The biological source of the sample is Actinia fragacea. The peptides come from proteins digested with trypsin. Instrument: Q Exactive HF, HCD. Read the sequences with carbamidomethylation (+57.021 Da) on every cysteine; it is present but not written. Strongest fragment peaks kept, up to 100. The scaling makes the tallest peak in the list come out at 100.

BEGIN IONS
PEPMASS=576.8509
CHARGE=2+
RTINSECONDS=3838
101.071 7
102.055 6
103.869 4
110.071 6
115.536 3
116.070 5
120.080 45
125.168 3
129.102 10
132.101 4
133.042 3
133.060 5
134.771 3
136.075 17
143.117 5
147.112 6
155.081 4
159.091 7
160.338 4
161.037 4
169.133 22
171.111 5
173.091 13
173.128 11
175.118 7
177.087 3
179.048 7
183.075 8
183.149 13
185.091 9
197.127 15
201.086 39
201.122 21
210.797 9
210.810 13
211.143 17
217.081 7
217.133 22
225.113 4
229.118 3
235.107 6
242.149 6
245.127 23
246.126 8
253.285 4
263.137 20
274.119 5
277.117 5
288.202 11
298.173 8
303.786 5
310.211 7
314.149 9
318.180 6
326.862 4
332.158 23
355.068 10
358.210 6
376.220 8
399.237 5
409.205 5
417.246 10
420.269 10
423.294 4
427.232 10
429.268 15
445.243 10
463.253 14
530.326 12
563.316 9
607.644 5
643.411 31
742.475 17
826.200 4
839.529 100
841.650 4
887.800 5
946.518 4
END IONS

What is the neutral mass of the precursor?
Multiplying (m/z − 1.00728) by 2 gives a neutral mass of 1151.687 Da.

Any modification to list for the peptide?
No.

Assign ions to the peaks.
- y1, 175.118
- y2, 288.202
- y3, 417.246
- y4, 530.326
- y5, 643.411
- y6, 742.475
- y7, 839.529
- y7 2+, 420.269
- b2, 201.086
- y3-H2O, 399.237
- b2-H2O, 183.075
- a1, 102.055
- a2, 173.091
- int IPV, 310.211
- int IPVL, 423.294

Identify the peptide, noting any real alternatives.
EAIPVLLEIR 0.99

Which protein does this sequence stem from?
N-acylethanolamine-hydrolyzing acid amidase (LOC116296810, A0A6P8I7U0, Actinia tenebrosa), residues 201 to 210.

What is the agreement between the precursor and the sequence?
Calc. m/z 576.8530, error -3.6 ppm.

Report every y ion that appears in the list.
y1, y2, y3, y4, y5, y6 and y7.

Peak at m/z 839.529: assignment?
Peak at m/z 839.529, assigned y7: the last 7 residues (PVLLEIR), charge 1+.